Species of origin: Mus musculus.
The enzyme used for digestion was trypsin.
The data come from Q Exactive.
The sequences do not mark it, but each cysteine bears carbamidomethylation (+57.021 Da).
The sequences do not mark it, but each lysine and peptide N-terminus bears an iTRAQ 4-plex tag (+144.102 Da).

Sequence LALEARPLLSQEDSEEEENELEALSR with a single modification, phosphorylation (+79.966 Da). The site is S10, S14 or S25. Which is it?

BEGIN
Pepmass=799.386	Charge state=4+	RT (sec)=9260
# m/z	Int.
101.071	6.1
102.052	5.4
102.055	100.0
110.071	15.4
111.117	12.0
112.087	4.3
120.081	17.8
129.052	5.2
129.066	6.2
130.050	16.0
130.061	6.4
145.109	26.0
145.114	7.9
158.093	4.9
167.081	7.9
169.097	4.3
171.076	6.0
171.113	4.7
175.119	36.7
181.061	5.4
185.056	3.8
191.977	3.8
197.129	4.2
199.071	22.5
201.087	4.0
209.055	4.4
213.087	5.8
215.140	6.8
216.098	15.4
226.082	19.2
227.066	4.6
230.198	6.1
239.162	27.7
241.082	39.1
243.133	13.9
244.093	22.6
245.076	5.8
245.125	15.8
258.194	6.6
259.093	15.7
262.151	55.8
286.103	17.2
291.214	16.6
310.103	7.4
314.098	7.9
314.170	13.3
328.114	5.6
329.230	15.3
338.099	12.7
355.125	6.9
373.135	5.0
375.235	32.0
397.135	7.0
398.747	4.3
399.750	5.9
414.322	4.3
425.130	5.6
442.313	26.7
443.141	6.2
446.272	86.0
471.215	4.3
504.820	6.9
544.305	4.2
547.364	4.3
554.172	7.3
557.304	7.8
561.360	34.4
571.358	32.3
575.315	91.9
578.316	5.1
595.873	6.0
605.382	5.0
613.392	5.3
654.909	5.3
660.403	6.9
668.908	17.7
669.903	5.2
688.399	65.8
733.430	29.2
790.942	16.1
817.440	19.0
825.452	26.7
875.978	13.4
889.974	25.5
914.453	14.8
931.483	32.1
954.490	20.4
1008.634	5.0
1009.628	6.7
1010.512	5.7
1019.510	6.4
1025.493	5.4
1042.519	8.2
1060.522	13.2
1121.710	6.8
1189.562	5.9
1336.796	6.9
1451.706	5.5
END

b11^2+ at 668.908, b12^2+ at 733.430 and b13^2+ at 790.942: consistent with S14, not with S10. Ion(s) y4 at 446.272, y5 at 575.315 and y6 at 688.399: match for S14, no match for S25. The modified site is S14, giving LALEARPLLSQEDS[+79.9663]EEEENELEALSR.

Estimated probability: 0.99
Assigned peaks: 175.119 y1; 262.151 y2; 375.235 y3; 446.272 y4; 575.315 y5; 688.399 y6; 817.440 y7; 931.483 y8; 1060.522 y9; 1189.562 y10; 258.194 b1; 329.230 b2; 442.313 b3; 571.358 b4; 399.750 b6^2+; 1008.634 b8; 504.820 b8^2+; 1121.710 b9; 561.360 b9^2+; 1336.796 b11; 668.908 b11^2+; 733.430 b12^2+; 790.942 b13^2+; 158.093 y1-17; 245.125 y2-17; 557.304 y5-18; 914.453 y8-17; 1042.519 y9-18; 595.873 b10-18^2+; 825.452 b14-98^2+; 889.974 b15-98^2+; 954.490 b16-98^2+; 230.198 a1; 414.322 a3; 201.087 EA internal; 215.140 LE-28 internal; 216.098 SQ internal; 226.082 EN-18 internal; 227.066 ED-18 internal; 241.082 EE-18 internal; 243.133 LE internal; 244.093 EN internal; 245.076 ED internal; 259.093 EE internal; 314.170 ALE internal; 355.125 QED-18 internal; 373.135 QED internal; 101.071 Imm-Q; 102.055 Imm-E; 112.087 Imm-R-17; 145.109 whole tag